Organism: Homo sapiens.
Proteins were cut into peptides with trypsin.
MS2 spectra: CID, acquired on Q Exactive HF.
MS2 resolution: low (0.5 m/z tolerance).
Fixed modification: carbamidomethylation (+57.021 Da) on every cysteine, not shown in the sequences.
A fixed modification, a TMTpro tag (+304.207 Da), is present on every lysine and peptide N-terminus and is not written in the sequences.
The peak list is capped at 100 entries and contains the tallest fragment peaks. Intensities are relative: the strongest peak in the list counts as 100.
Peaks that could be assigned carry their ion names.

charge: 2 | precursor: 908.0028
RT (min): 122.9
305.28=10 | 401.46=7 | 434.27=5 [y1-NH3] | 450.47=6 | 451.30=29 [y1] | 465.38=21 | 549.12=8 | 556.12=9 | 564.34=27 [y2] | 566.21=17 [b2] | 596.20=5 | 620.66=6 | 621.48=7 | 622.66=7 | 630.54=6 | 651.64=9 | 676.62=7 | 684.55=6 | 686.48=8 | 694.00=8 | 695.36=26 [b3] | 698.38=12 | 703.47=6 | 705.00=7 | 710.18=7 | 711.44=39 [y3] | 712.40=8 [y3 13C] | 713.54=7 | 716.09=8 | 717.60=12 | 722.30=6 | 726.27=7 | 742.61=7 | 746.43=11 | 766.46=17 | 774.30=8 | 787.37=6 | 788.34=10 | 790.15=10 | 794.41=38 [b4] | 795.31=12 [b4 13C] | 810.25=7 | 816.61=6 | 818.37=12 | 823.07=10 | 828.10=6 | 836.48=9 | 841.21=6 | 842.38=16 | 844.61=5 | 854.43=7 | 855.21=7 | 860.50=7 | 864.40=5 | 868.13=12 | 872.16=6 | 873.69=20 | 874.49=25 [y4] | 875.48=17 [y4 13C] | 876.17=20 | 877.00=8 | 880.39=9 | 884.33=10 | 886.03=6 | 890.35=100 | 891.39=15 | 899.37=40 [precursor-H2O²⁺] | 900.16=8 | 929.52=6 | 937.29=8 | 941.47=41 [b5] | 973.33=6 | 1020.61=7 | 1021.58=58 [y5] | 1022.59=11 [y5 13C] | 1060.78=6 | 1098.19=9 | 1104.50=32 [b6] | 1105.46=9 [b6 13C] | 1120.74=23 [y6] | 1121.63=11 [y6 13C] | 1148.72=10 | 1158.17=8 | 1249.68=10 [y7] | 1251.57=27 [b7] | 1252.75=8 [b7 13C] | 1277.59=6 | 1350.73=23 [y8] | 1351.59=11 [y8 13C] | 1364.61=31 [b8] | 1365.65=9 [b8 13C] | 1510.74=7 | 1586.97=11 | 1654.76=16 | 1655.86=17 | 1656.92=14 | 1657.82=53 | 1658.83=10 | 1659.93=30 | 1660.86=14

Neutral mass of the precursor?
Computed: 1813.991 Da. Method: (m/z − 1.00728) × 2.

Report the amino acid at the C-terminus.
Lysine, i.e. K.

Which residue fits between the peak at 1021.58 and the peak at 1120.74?
The gap comes to 99.16. The residue that fits is valine (V), residue mass 99.07.

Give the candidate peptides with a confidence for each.
CTEVFYFLK, 99%

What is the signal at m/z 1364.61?
m/z 1364.61 is labelled b8, which refers to the first 8 residues (CTEVFYFL), charge 1+.

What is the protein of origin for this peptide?
Zinc finger FYVE domain-containing protein 16 (ZFYVE16, Q7Z3T8), residues 1429 to 1437.